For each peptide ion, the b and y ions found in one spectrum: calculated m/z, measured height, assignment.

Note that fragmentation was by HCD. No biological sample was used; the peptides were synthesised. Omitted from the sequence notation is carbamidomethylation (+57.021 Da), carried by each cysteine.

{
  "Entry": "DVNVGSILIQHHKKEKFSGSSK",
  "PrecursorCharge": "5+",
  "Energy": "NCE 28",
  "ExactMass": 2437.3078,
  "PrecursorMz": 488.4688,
  "mass": [147.113, 215.103, 329.146, 370.701, 421.567, 428.214, 465.230, 467.253, 481.269, 485.235, 499.269, 509.939, 547.634, 563.317, 572.267, 585.328, 612.299, 623.023, 631.846, 652.034, 671.041, 700.376, 704.064, 764.405, 820.947, 869.436, 877.489, 997.531],
  "ab": [4, 14, 7, 1, 2, 4, 2, 3, 1, 1, 5, 6, 32, 4, 2, 52, 2, 13, 5, 13, 100, 7, 4, 6, 8, 2, 6, 1],
  "ann": ["y1", "b2", "b3", "y7++", "y11+++", "b4", "y5", "y12+++", "b13+++", "b5", "y9++", "y13+++", "y14+++", "y10++", "b6", "y15+++", "y6", "y16+++", "y11++", "y17+++", "y18+++", "y12++", "y19+++", "y13++", "y14++", "y8", "y15++", "y9"]
}

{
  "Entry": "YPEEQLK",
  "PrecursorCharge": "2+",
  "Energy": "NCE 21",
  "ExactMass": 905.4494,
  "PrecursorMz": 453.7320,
  "mass": [147.113, 260.197, 261.123, 323.674, 372.200, 388.255, 390.166, 517.298, 519.209, 646.341, 743.393, 760.351],
  "ab": [3, 1, 7, 1, 100, 1, 1, 3, 1, 21, 33, 2],
  "ann": ["y1", "y2", "b2", "y5++", "y6++", "y3", "b3", "y4", "b4", "y5", "y6", "b6"]
}

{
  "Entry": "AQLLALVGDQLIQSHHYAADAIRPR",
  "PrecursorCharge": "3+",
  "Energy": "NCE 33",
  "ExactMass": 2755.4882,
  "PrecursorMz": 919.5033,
  "mass": [175.119, 200.103, 272.172, 313.187, 497.308, 612.394, 697.358, 817.929, 938.500, 1024.525, 1074.059, 1130.601, 1166.120, 1222.661, 1279.203],
  "ab": [27, 100, 23, 70, 12, 46, 11, 13, 36, 91, 41, 36, 57, 31, 21],
  "ann": ["y1", "b2", "y2", "b3", "b5", "y5", "y12++", "y14++", "y16++", "y18++", "y19++", "y20++", "y21++", "y22++", "y23++"]
}

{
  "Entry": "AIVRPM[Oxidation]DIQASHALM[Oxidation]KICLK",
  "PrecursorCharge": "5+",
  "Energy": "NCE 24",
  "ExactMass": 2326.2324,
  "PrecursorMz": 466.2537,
  "mass": [147.113, 185.128, 220.653, 260.197, 267.159, 377.212, 406.223, 420.228, 429.902, 456.752, 461.267, 472.588, 496.785, 510.283, 520.781, 533.312, 565.315, 608.831, 629.988, 644.349, 661.407, 682.022, 708.379, 715.044, 764.921, 921.526, 992.563],
  "ab": [5, 45, 3, 3, 2, 3, 3, 11, 6, 2, 2, 8, 4, 16, 58, 11, 45, 33, 20, 90, 5, 10, 100, 5, 4, 2, 3],
  "ann": ["y1", "b2", "b4++", "y2", "y4++", "y9+++", "y10+++", "y3", "y11+++", "b8++", "y7++", "y12+++", "y8++", "y13+++", "b9++", "y4", "y9++", "y10++", "y16+++", "y11++", "y5", "y17+++", "y12++", "y18+++", "y13++", "y7", "y8"]
}

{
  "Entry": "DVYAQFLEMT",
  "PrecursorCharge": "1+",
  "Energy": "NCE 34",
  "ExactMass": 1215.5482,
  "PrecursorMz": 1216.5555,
  "mass": [120.066, 215.103, 251.106, 378.166, 380.149, 449.203, 577.262, 640.301, 724.330, 768.360, 837.414, 966.457],
  "ab": [3, 31, 6, 100, 2, 66, 30, 1, 42, 1, 8, 3],
  "ann": ["y1", "b2", "y2", "b3", "y3", "b4", "b5", "y5", "b6", "y6", "b7", "b8"]
}

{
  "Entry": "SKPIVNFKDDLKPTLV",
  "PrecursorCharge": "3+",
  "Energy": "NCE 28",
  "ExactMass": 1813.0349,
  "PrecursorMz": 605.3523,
  "mass": [118.086, 157.097, 216.134, 231.170, 429.271, 557.366, 572.803, 645.359, 670.450, 694.893, 741.919, 751.435, 785.477, 792.443, 799.961, 900.504, 1028.599, 1029.573, 1289.710, 1388.778],
  "ab": [3, 3, 33, 3, 19, 3, 1, 3, 4, 11, 12, 4, 2, 1, 100, 5, 2, 3, 3, 1],
  "ann": ["y1", "b3++", "b2", "y2", "y4", "y5", "b10++", "y11++", "y6", "y12++", "b13++", "y13++", "y7", "b14++", "y14++", "y8", "y9", "b9", "y11", "y12"]
}

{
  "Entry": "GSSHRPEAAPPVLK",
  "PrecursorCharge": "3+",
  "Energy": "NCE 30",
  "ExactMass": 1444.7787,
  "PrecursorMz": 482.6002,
  "mass": [145.061, 147.113, 260.197, 263.130, 277.189, 369.152, 376.178, 411.696, 447.215, 456.318, 461.274, 495.741, 525.253, 539.324, 544.268, 553.371, 593.802, 607.854, 650.344, 651.370, 695.445, 893.422, 921.540, 1186.596],
  "ab": [16, 60, 43, 8, 15, 5, 11, 12, 65, 4, 16, 100, 20, 30, 62, 29, 90, 53, 16, 68, 7, 37, 7, 5],
  "ann": ["b2", "y1", "y2", "b5++", "y5++", "b4", "b7++", "b8++", "b9++", "y4", "y9++", "b10++", "b5", "y10++", "b11++", "y5", "b12++", "y11++", "b13++", "y12++", "y7", "b9", "y9", "b12"]
}

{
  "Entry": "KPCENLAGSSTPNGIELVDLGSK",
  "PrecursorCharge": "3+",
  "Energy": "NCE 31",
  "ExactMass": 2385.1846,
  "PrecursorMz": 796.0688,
  "mass": [147.113, 226.155, 234.145, 258.118, 291.166, 371.681, 386.186, 404.250, 407.200, 435.711, 479.227, 515.228, 519.277, 618.346, 621.340, 629.271, 671.864, 707.325, 731.430, 742.355, 763.867, 813.392, 860.472, 870.414, 957.446, 973.556, 1030.578, 1044.478, 1129.552, 1144.621, 1145.526, 1241.674, 1413.643, 1429.753],
  "ab": [14, 8, 10, 3, 29, 12, 2, 46, 16, 11, 8, 6, 49, 35, 100, 18, 11, 10, 45, 48, 4, 37, 90, 35, 32, 12, 40, 17, 7, 21, 50, 87, 4, 4],
  "ann": ["y1", "b2", "y2", "b4++", "y3", "b6++", "b3", "y4", "b7++", "b8++", "b9++", "b4", "y5", "y6", "y12++", "b5", "y13++", "b14++", "y7", "b6", "b15++", "b7", "y8", "b8", "b9", "y9", "y10", "b10", "y22++", "y11", "b11", "y12", "b14", "y14"]
}